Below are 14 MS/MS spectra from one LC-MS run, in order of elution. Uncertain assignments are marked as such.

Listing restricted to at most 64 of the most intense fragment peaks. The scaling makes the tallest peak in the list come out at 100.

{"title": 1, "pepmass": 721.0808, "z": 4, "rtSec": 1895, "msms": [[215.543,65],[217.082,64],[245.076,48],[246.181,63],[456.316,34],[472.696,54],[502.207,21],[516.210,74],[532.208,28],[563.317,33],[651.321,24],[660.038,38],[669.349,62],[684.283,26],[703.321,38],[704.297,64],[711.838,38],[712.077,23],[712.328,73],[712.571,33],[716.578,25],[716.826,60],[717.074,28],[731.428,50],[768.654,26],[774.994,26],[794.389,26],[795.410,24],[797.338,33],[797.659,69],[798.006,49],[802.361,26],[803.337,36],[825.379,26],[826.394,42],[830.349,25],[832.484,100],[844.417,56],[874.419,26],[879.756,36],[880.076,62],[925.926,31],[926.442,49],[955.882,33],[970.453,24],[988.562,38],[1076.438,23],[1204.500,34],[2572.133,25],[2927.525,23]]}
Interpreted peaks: y2 246.18, y4 456.32, y7 731.43, y8 832.48, y9 988.56, y10^2 563.32, y15^2 844.42, y22^3 879.76, b2 245.08, b6 830.35, b7^2 472.70, b8^2 516.21, b20-18^2 1204.50, a2 217.08, precursor-18^4 716.58, precursor-17^4 716.83, precursor-17^4 isotope 717.07
First choice: DEYERHNSYTC(+57.02)EATHK(+27.99)TSTSPIVK
Certainty: 0.40
Could also be: nothing close

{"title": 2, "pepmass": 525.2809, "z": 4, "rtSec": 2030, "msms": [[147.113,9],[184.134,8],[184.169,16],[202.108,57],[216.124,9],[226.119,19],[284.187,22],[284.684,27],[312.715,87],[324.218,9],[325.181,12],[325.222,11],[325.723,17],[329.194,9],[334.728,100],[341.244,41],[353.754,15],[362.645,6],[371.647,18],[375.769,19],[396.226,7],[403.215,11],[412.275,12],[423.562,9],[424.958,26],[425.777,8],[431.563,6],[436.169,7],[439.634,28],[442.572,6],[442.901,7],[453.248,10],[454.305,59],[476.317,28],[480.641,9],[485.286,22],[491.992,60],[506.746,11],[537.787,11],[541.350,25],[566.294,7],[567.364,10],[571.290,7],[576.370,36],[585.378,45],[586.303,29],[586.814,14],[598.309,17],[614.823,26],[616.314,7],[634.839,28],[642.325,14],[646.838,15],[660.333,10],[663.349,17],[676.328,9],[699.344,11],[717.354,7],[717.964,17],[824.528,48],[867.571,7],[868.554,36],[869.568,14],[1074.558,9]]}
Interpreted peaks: y1 147.11, y9 1074.56, y9^2 537.79, y10^2 586.30, y11^2 634.84, y11^3 423.56, b2 226.12, b4 453.25, b5 616.31, b6 717.35, b5-18 598.31, b6-18 699.34
First choice: (+57.02)-APQVYTIPPPKEQMAKDK
Certainty: 0.30
Could also be: nothing close

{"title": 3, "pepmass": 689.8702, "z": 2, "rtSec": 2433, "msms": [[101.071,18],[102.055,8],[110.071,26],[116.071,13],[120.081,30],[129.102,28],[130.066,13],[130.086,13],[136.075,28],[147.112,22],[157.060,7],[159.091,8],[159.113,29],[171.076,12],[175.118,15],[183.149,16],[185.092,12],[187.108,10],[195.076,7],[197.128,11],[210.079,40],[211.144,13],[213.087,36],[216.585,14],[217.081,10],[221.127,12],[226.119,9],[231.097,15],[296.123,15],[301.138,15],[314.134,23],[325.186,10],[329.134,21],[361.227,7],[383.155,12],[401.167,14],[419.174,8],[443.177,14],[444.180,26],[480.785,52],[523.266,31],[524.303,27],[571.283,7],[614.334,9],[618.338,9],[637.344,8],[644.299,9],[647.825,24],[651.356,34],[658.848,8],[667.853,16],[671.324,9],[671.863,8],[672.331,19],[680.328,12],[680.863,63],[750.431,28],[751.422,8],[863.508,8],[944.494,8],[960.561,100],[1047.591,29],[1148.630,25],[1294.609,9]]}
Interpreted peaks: y1 175.12, y4 523.27, y5 651.36, y6 750.43, y7 863.51, y8 960.56, y8^2 480.79, y9 1047.59, y9^2 524.30, y10 1148.63, y11^2 618.34, b2 231.10, b4 419.17, b2-18 213.09, b3-18 314.13, b4-18 401.17, a1 116.07, precursor-18^2 680.86, int. PI-28 183.15, int. SP 185.09, int. PI 211.14, Imm-F 120.08
First choice: (+42.01)-TSTSPIVKSFNR
Certainty: 0.85
Could also be: nothing close
Modified residues: acetylation on the N-terminus; Error: +0.4 ppm; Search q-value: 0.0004

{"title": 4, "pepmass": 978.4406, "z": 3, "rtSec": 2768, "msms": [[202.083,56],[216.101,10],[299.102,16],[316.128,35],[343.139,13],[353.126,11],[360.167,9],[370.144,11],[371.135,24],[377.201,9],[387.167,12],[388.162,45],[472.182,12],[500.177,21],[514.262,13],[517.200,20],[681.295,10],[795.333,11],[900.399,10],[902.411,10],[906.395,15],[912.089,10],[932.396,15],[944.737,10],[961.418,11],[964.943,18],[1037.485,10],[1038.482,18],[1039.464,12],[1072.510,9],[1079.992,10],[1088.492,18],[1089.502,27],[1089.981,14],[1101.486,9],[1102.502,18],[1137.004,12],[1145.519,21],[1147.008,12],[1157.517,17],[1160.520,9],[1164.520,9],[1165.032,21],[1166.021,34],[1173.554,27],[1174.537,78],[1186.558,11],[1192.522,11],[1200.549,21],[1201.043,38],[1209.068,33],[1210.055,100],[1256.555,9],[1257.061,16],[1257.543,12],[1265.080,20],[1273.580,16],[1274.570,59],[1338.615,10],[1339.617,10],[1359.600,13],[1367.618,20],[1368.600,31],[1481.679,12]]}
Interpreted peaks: y3 377.20, y4 514.26, y7 902.41, y9 1072.51, y11 1338.62, y17^2 1037.49, y20^2 1173.55, y21^2 1209.07, y22^2 1273.58, b2 202.08, b3 388.16, b4 517.20, y20-18^2 1164.52, y20-17^2 1165.03, y21-17^2 1200.55, y22-17^2 1265.08, b3-18 370.14, b3-17 371.14, b4-17 500.18, a3 360.17, int. WEA 387.17, y21-17^2 isotope 1201.04, y11 isotope 1339.62
First choice: SNWEAGNTFTC(+57.02)S(+27.99)VLHEGLHNHHTEK
Certainty: 0.25
Could also be: SNWEAGNTFT(+27.99)C(+57.02)SVLHEGLHNHHTEK (0.15)
The site of the modification is ambiguous.

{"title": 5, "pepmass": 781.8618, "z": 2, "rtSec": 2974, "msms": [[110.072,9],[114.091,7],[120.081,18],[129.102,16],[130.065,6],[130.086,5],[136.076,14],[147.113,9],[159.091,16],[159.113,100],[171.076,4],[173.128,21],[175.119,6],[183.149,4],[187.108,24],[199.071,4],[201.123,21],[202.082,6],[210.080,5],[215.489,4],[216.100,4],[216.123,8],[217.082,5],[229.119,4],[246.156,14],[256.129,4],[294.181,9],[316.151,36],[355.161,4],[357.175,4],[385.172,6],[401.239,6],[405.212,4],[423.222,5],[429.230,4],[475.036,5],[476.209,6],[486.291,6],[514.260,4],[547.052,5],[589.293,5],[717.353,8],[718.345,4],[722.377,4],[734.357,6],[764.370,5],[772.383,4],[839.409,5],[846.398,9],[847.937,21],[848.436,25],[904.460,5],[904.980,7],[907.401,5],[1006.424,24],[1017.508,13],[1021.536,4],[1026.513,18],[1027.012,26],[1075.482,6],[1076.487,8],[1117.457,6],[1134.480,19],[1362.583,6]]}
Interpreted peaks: y1 175.12, y2 246.16, y4 476.21, y5 589.29, y6 717.35, y7 846.40, y8 1006.42, y9 1134.48, y11 1362.58, b2 201.12, b3 316.15, b4 429.23, y9-17 1117.46, a2 173.13, a4 401.24, int. DIQ 357.18
First choice: SLDIQC(+57.02)EQLS(+27.99)DAR
Certainty: 0.90
Could also be: nothing close
Modified residues: carbamidomethylation on C6 and formylation on S10; Error: +3.1 ppm; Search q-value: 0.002; Source protein: Ribonuclease inhibitor (Rnh1, Q91VI7)

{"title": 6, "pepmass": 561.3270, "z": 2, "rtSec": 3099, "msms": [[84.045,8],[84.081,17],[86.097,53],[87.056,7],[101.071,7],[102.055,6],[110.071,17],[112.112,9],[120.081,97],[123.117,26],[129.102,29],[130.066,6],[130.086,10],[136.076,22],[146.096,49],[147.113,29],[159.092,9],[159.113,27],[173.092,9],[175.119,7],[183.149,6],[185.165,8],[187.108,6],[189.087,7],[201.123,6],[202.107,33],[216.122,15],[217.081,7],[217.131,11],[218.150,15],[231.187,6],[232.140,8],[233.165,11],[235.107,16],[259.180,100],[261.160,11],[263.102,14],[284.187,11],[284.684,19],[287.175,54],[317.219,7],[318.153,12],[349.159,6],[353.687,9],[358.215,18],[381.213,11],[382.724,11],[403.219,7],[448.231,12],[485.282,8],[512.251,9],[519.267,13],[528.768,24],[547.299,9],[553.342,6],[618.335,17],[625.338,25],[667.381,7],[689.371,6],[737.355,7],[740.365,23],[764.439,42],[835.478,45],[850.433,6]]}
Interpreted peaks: y1 147.11, y2 218.15, y3 317.22, y5 553.34, y6 667.38, y7 764.44, y7^2 382.72, y8 835.48, b2 287.18, b3 358.22, b6^2 353.69, b7^2 403.22, y1-18 129.10, y1-17 130.09, y2-17 201.12, a1 112.11, a2 259.18, int. PNH 349.16, int. PNHV 448.23, int. PNHVV 547.30, int. PNHVVA 618.34, Imm-K-17 84.08, Imm-L/I 86.10, Imm-N 87.06, Imm-H 110.07, Imm-F 120.08
First choice: (+26.02)-IFAPNHVVAK
Certainty: 0.80
Could also be: nothing close

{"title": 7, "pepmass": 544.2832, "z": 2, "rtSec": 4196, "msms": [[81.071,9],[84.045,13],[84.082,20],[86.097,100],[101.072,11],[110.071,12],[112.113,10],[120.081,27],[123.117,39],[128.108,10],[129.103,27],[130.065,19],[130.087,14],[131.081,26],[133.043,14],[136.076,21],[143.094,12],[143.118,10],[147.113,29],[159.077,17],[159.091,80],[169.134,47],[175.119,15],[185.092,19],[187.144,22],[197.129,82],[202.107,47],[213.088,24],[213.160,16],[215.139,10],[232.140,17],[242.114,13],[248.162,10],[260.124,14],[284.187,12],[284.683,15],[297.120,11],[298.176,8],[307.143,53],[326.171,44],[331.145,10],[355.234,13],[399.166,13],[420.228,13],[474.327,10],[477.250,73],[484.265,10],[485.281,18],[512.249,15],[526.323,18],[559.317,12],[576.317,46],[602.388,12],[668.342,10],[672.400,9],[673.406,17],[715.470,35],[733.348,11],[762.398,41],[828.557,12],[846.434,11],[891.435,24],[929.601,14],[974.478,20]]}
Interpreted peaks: y1 147.11, y2 307.14, y3 420.23, y4 477.25, y5 576.32, y6 762.40, y7 891.44, b2 197.13, b3 326.17, b4 512.25, b6 668.34, y1-18 129.10, y1-17 130.09, a1 112.11, a2 169.13, a3 298.18, int. GLC(+57.02) 331.15, Imm-E-18 84.05, Imm-K-17 84.08, Imm-L/I 86.10, Imm-C(cam) 133.04, Imm-W 159.09
First choice: (+26.02)-LGEWVGLC(+57.02)K
Certainty: 0.75
Could also be: nothing close

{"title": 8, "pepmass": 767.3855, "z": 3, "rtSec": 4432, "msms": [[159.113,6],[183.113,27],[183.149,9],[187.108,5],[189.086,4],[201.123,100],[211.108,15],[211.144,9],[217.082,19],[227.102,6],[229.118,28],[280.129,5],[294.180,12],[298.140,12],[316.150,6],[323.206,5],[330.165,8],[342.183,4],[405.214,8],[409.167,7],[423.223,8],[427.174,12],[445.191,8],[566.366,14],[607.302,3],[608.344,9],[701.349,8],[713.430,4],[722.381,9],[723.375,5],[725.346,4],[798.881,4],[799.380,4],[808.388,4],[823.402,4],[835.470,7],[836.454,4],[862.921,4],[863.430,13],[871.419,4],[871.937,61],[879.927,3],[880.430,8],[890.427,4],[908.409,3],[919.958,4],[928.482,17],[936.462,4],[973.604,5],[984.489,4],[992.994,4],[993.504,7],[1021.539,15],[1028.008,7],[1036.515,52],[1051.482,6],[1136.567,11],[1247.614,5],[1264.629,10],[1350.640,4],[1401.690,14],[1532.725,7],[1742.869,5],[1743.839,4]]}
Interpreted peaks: y2 294.18, y3 423.22, y5 608.34, y6 722.38, y7 835.47, y8 1021.54, y9 1136.57, y10 1264.63, y11 1401.69, y11^2 701.35, y12 1532.73, y13^2 823.40, y14 1742.87, y14^2 871.94, y15^2 928.48, y16^2 992.99, b2 229.12, b3 316.15, b4 445.19, b9 1036.52, y3-18 405.21, y10-17 1247.61, y14-18^2 862.92, y14-17^2 863.43, y15-17^2 919.96, y16-17^2 984.49, y17-17^2 1028.01, b2-18 211.11, b3-18 298.14, a2 201.12, int. VS-28 159.11, int. LP-28 183.15, int. VS 187.11, int. SE-28 189.09, int. LP 211.14, int. SE 217.08, int. SEL 330.17, int. PIM 342.18, int. PIMHQ 607.30, y16^2 isotope 993.50
First choice: (+42.01)-SVSELPIMHQDWLNGKEFK
Certainty: 0.85
Could also be: nothing close
Modified residues: acetylation on the N-terminus; Error: +1.7 ppm; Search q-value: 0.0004

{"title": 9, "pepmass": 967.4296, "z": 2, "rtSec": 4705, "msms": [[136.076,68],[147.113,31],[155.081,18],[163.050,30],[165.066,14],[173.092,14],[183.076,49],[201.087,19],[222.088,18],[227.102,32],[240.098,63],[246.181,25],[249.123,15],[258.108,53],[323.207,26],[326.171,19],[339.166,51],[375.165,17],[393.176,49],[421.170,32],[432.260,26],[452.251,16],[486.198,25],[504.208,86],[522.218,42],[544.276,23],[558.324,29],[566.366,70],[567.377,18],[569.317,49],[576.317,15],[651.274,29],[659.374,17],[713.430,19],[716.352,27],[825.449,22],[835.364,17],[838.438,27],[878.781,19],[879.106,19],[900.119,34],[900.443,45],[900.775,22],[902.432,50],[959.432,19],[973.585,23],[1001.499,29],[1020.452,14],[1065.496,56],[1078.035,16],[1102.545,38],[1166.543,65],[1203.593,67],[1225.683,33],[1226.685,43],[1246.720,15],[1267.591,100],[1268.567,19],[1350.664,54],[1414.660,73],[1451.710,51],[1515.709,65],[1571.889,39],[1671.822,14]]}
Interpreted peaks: y1 147.11, y2 246.18, y3 432.26, y4 569.32, b2 201.09, b3 258.11, b4 421.17, b5 522.22, b2-18 183.08, b3-18 240.10, b5-18 504.21, b6-18 651.27, a2 173.09, a4 393.18, Imm-Y 136.08
First choice: (+42.01)-ASGYTFTDYWMHWVK
Certainty: 0.90
Could also be: nothing close
Modified residues: acetylation on the N-terminus; Error: -3.0 ppm; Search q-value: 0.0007; Source protein: Anti-CD30 moab Ki-4 scFv (A2IXM7)

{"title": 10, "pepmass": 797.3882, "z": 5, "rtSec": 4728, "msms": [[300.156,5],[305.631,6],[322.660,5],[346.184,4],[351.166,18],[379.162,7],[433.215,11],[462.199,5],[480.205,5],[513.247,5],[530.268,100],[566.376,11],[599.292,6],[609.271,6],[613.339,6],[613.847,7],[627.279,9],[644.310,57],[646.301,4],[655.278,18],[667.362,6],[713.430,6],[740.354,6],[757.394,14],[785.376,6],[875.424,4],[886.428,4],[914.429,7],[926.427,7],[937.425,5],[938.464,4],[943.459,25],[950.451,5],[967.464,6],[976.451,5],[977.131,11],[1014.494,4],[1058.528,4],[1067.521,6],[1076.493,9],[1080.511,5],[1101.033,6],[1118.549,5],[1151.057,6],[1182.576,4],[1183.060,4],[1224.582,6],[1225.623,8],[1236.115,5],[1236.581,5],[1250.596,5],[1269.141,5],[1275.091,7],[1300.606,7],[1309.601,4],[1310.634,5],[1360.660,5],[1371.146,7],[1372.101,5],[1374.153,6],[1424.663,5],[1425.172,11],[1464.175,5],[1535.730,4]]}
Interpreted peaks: no ion series assigned
First choice: not identified

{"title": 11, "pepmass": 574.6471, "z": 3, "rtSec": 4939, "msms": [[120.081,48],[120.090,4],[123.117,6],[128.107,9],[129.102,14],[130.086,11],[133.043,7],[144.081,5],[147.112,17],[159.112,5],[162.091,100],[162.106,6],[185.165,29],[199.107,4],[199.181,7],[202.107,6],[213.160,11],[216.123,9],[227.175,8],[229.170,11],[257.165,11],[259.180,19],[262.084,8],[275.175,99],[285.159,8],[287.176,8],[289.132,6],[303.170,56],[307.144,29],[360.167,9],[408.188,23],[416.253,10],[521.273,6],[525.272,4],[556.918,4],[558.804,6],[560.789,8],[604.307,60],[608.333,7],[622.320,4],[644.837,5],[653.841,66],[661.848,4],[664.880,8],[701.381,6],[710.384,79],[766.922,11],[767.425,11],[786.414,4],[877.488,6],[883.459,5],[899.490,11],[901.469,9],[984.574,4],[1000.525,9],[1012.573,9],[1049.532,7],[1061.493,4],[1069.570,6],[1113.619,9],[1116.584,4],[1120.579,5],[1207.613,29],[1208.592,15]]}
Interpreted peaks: y1 147.11, y2 307.14, y3 408.19, y4 521.27, y5 622.32, y7 877.49, y9 1049.53, y9^2 525.27, y10 1120.58, y10^2 560.79, y11 1207.61, y11^2 604.31, y12^2 653.84, y13^2 710.38, y14^2 766.92, b2 303.17, b3 416.25, y1-18 129.10, y1-17 130.09, y2-18 289.13, y12-18^2 644.84, y13-18^2 701.38, b2-18 285.16, a1 162.09, a2 275.18, int. LV-28 185.17, int. LL-28 199.18, int. LV 213.16, int. LL 227.18, int. TC(+57.02) 262.08, Imm-F 120.08, Imm-C(cam) 133.04, y14^2 isotope 767.43
First choice: (+42.01)-FLLVSAGDRVTITC(+57.02)K
Certainty: 0.75
Could also be: nothing close

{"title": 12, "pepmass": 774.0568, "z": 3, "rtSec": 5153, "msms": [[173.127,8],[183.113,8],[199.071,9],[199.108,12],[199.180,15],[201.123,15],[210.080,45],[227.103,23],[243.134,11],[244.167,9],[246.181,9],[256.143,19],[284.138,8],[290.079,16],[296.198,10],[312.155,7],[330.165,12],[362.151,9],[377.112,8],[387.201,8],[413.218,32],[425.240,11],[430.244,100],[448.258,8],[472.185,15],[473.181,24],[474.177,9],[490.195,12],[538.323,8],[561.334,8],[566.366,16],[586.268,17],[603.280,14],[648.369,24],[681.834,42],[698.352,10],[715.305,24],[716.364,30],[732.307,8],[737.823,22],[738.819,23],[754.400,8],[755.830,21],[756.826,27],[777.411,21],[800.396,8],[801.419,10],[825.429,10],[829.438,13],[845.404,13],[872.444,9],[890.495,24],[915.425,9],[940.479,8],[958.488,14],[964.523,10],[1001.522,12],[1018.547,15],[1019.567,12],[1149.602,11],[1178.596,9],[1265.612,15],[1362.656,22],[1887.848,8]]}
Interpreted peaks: no ion series assigned
First choice: no peptide assigned

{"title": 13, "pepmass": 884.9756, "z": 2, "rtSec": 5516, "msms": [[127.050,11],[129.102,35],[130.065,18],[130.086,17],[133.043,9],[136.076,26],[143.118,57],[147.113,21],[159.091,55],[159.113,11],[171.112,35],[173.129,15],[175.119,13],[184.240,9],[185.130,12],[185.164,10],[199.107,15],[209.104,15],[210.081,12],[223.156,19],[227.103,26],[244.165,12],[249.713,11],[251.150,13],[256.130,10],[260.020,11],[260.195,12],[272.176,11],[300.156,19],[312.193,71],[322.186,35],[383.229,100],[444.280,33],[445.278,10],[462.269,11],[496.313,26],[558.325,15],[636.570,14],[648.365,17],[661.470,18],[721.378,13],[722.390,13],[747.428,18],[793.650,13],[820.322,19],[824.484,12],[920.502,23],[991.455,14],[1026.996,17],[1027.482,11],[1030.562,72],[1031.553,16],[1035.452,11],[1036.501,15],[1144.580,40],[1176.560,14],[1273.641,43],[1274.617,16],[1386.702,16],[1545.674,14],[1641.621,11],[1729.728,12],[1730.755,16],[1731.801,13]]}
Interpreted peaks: y1 175.12, y4 462.27, y6 648.37, y7 747.43, y10 1030.56, y11 1144.58, y12 1273.64, y13 1386.70, b3 312.19, b4 383.23, b5 496.31, b7-18 721.38, a2 185.13
First choice: (+27.99)-AIVAIENPADVSVISSR
Certainty: 0.75
Could also be: nothing close

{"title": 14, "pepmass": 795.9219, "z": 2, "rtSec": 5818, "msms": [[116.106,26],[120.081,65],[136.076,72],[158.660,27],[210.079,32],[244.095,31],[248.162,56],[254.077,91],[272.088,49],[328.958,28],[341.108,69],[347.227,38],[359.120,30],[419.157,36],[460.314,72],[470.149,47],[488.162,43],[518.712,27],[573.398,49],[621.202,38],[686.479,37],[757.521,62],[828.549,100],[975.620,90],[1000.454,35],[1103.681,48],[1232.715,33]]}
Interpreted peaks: y2 248.16, y3 347.23, y4 460.31, y5 573.40, y6 686.48, y7 757.52, y8 828.55, y9 975.62, y10 1103.68, y11 1232.72, b2 272.09, b3 359.12, b4 488.16, b2-18 254.08, b3-18 341.11, b4-18 470.15, b9-18 1000.45, a2 244.10, Imm-F 120.08
First choice: (+42.01)-NDSEQFAALLLVTK
Certainty: 0.90
Could also be: nothing close
Modified residues: acetylation on the N-terminus; Error: -0.5 ppm; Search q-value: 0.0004; Source protein: Neurochondrin (Ncdn, Q9Z0E0)

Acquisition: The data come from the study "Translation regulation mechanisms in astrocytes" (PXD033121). The sample was obtained from Mus musculus. Proteolytic enzyme: trypsin. The peptide ions were fragmented by HCD; the mass spectrometer was Q Exactive HF.